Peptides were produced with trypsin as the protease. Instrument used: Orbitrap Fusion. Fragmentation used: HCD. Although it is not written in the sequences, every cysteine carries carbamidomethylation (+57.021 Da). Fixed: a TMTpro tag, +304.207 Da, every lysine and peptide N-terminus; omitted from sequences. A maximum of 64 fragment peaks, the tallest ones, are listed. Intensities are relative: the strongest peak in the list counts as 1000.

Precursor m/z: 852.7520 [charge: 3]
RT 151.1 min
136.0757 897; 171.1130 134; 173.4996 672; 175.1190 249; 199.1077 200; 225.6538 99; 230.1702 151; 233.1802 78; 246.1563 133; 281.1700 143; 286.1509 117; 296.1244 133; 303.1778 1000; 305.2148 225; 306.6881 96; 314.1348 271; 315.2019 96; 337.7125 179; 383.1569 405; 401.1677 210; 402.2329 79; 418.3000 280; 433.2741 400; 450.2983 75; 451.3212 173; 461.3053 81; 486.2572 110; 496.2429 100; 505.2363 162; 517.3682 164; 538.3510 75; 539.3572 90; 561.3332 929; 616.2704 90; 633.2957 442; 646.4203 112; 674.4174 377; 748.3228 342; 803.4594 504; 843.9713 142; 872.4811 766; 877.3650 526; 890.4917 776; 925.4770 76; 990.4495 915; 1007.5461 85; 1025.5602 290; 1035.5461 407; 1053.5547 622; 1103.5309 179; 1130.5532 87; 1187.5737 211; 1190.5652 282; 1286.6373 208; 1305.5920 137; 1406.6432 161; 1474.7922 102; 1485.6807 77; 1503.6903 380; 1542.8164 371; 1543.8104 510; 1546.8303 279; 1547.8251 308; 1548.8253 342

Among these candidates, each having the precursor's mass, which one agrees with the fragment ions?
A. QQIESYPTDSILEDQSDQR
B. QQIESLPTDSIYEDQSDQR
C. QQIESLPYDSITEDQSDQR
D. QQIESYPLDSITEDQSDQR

The answer is QQIESYPTDSILEDQSDQR, option A.

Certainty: secure
Annotated peaks: 136.08 [imm Y], 171.11 [int(PT-CO)], 175.12 [y1], 199.11 [int(PT)], 286.15 [y2-NH3], 296.12 [int(PTD-H2O)], 303.18 [y2], 305.21 [intact tag], 314.13 [int(PTD)], 401.17 [int(PTDS)], 433.27 [b1], 505.24 [y4], 561.33 [b2], 616.27 [y5-NH3], 633.30 [y5], 646.42 [a3], 674.42 [b3], 748.32 [y6], 803.46 [b4], 872.48 [b5-H2O], 877.37 [y7], 890.49 [b5], 990.45 [y8], 1025.56 [a6], 1035.55 [b6-H2O], 1053.55 [b6], 1103.53 [y9], 1190.57 [y10], 1305.59 [y11], 1406.64 [y12], 1485.68 [y13-H2O], 1503.69 [y13]